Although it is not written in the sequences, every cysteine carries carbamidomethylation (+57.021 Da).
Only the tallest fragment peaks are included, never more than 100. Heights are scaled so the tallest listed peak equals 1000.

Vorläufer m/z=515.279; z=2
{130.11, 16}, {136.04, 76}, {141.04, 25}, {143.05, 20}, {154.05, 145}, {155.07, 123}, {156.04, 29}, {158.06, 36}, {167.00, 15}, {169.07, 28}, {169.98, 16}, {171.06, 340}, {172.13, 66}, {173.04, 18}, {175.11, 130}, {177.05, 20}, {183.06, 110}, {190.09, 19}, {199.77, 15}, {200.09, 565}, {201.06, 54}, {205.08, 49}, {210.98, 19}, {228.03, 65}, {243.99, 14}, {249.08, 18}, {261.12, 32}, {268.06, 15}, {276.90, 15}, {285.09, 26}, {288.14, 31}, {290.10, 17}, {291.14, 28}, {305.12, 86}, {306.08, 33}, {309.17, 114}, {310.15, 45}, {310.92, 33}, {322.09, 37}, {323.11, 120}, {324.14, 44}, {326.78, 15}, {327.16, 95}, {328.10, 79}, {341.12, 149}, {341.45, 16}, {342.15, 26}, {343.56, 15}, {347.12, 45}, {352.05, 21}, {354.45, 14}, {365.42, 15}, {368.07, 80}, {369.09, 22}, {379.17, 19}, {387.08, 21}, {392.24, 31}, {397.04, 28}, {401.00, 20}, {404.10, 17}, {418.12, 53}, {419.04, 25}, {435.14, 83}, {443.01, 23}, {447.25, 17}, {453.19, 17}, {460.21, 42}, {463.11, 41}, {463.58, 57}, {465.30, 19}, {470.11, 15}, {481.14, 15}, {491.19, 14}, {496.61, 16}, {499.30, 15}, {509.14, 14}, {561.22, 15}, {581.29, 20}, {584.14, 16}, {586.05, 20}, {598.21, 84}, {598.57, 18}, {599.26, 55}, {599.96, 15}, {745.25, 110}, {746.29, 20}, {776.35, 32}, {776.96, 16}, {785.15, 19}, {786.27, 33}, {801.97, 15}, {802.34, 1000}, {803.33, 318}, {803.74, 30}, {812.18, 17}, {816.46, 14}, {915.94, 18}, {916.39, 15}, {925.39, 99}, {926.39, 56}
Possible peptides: {"NIGFYIFR": "99%"}
Modified residues: none; Formula: C51H72N12O11; Bonds covered: 6 of 7; Protein match: UPF0182 protein Tery_4385 (Tery_4385, Q10WK0); Species: Trichodesmium erythraeum; Precursor neutral mass: 1028.543 Da; Order not shown by the fragments: N1-I2
Peak assignments:
136.04 → Imm-Y
158.06 → y1-NH3
175.11 → y1
200.09 → a2
228.03 → b2
285.09 → b3
305.12 → y2-NH3
322.09 → y2
418.12 → y3-NH3
435.14 → y3
581.29 → y4-NH3
598.21 → y4
745.25 → y5
746.29 → y5 M+1
802.34 → y6
803.33 → y6 M+1

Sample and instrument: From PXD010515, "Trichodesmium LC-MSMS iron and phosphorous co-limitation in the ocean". Source organism: Trichodesmium erythraeum IMS101. Conditions of this sample: strain: IMS101. The digest was prepared with trypsin. The experiment used Orbitrap Fusion as its mass spectrometer. Expect fragment mass errors of up to 0.5 m/z.